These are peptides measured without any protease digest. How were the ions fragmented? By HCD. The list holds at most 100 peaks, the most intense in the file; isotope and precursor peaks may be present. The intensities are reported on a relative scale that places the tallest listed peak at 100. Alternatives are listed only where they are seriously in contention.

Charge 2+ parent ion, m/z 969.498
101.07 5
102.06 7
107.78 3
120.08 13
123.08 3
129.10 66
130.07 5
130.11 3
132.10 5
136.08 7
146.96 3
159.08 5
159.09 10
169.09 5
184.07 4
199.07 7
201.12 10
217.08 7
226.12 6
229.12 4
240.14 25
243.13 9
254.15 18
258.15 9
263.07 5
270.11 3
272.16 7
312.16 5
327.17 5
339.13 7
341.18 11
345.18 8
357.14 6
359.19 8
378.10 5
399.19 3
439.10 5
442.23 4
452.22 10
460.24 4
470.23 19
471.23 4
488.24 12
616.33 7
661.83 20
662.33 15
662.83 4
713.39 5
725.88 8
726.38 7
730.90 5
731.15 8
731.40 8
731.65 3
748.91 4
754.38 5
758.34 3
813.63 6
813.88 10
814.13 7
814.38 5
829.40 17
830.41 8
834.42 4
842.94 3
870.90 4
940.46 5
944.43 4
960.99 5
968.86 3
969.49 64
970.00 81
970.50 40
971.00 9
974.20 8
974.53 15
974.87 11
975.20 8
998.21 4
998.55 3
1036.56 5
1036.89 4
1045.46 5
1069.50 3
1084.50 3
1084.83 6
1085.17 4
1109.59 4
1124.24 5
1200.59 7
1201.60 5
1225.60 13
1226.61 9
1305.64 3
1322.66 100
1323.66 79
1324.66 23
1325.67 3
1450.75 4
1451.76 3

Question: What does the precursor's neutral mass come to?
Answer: 1936.981 Da, found by subtracting 1.00728 from the m/z and multiplying the difference by 2.

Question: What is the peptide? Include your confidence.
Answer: ASLSEKPPAIDWAYYRA
Match confidence: 99%

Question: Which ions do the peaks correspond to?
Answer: 102.06 immonium E, 136.08 immonium Y, 159.08 b2, 159.09 immonium W, 254.15 b3-H2O, 272.16 b3, 327.17 int. SEK-H2O, 341.18 b4-H2O, 345.18 int. SEK, 359.19 b4, 442.23 int. SEKP, 460.24 a5, 470.23 b5-H2O, 471.23 b5-H2O 13C, 488.24 b5, 616.33 b6, 661.83 y11++, 662.33 y11++ 13C, 662.83 y11++ 13C2, 713.39 b7, 725.88 y12++, 726.38 y12++ 13C, 829.40 y6, 830.41 y6 13C, 944.43 y7, 960.99 precursor-NH3++, 969.49 precursor++, 970.00 precursor++ 13C, 970.50 precursor++ 13C2, 971.00 precursor++ 13C3, 1109.59 b11, 1225.60 y10, 1226.61 y10 13C, 1305.64 y11-NH3, 1322.66 y11, 1323.66 y11 13C, 1324.66 y11 13C2, 1325.67 y11 13C3, 1450.75 y12, 1451.76 y12 13C

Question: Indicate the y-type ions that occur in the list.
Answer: y6, y7, y10, y11 and y12.

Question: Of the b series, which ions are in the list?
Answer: b2, b3, b4, b5, b6, b7 and b11.

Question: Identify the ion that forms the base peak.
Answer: The ion y11 gives the peak at m/z 1322.66; it corresponds to the last 11 residues (PPAIDWAYYRA), charge 1+.

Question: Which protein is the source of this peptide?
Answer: ATP synthase peripheral stalk subunit d, mitochondrial (Atp5pd, Q9DCX2), residues 43 to 59.